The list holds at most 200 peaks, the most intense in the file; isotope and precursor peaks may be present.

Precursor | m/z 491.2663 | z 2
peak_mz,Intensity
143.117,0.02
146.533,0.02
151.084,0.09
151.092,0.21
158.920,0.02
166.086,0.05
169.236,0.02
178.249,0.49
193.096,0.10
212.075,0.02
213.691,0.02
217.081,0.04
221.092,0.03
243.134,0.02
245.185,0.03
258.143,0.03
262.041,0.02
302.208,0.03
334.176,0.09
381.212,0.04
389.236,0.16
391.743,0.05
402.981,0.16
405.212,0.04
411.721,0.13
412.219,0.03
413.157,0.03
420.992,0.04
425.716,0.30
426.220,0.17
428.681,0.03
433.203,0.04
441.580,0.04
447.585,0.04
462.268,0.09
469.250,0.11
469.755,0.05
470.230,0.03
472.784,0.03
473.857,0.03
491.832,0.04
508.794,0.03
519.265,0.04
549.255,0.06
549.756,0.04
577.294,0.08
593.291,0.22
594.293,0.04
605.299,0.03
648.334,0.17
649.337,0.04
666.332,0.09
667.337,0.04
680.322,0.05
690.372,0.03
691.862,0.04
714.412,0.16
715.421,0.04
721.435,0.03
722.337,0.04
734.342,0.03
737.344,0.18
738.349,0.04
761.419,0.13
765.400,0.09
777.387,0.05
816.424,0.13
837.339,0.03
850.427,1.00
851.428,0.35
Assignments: 245.19 [y2], 302.21 [y3], 389.24 [y4], 593.29 [b5], 680.32 [b6], 737.34 [b7], 850.43 [b8], 425.72 [b8^2], 258.14 [int. SGL], 426.22 [b8^2+i], 594.29 [b5+i], 738.35 [b7+i], 851.43 [b8+i]
Candidate: KYSDVSGLL - 99%
Mods: none
Chemical formula: C44H72N10O15
Observed mass: 980.518 Da
Further peaks fit a co-eluting peptide: GYLADPAKF (2+), giving 166.09 [y1], 221.09 [b2], 334.18 [b3], 405.21 [b4], 462.27 [y4], 577.29 [y5], 648.33 [y6], 761.42 [y7], 816.42 [b8]

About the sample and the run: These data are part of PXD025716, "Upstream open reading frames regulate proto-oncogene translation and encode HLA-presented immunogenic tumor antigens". The sample was sourced from Homo sapiens. Experimental condition: material: CD34-enriched hematopoietic progenitor cells from mobilized blood; clinical group: benign (no hematological malignancy); extract: HLA class I peptides (W6/32 immunoaffinity); method: nano-LC-MS/MS, Orbitrap Fusion Lumos, CID, positive. Measurement was carried out with no protease digestion. Precursor fragmentation: CID.